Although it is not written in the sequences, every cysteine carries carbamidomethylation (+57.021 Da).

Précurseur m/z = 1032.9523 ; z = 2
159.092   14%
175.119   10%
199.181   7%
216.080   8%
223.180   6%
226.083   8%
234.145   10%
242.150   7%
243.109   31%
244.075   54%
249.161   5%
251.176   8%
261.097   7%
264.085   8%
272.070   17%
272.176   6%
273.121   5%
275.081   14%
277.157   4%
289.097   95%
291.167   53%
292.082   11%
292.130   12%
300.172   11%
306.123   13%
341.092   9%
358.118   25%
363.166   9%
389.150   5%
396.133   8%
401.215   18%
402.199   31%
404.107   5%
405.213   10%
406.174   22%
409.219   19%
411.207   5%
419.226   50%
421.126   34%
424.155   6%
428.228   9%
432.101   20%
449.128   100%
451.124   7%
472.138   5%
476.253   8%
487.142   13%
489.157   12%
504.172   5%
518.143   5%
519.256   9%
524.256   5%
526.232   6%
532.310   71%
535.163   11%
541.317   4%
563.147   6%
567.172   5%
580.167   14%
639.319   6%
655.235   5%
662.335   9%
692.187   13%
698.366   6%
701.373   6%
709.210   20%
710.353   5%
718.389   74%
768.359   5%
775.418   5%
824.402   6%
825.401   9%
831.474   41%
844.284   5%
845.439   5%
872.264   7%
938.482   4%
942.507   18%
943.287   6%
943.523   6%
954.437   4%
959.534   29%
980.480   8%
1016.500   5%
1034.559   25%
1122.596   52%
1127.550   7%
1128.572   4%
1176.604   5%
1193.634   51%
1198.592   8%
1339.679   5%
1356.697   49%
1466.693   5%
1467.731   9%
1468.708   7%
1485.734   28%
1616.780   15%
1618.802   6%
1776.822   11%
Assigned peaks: {"159.092": "imm. W", "234.145": "y2", "242.150": "internal-QL", "272.070": "b2-NH3", "272.176": "internal-LW-CO", "273.121": "internal-QGS", "275.081": "internal-NC", "289.097": "b2", "291.167": "y3", "292.130": "internal-YQ", "300.172": "internal-LW", "363.166": "internal-AYQ", "401.215": "y4-H2O", "402.199": "y4-NH3", "405.213": "internal-YQL", "419.226": "y4", "424.155": "internal-MEY", "428.228": "internal-QLW", "432.101": "b3-NH3", "449.128": "b3", "476.253": "internal-AYQL", "526.232": "internal-YAYQ", "532.310": "y5", "535.163": "internal-NCME", "541.317": "internal-QLWL", "563.147": "b4-NH3", "580.167": "b4", "692.187": "b5-NH3", "709.210": "b5", "718.389": "y6", "831.474": "y7", "942.507": "y8-NH3", "959.534": "y8", "1122.596": "y9", "1176.604": "y10-NH3", "1193.634": "y10", "1339.679": "y11-NH3", "1356.697": "y11", "1467.731": "y12-H2O", "1468.708": "y12-NH3", "1485.734": "y12", "1616.780": "y13", "1776.822": "y14"}
Interpretation: (+43.01)-MNCMEYAYQLWLQGSK
Confidence in the match: 0.55

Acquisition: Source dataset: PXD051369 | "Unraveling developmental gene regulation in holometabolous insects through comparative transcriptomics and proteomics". Taxon: Bombyx mori. Recorded for this sample: material: whole animal; time: egg, freshly laid (white); stage: egg. Digest: trypsin. Acquisition details: instrument Orbitrap Exploris 480, fragmentation HCD.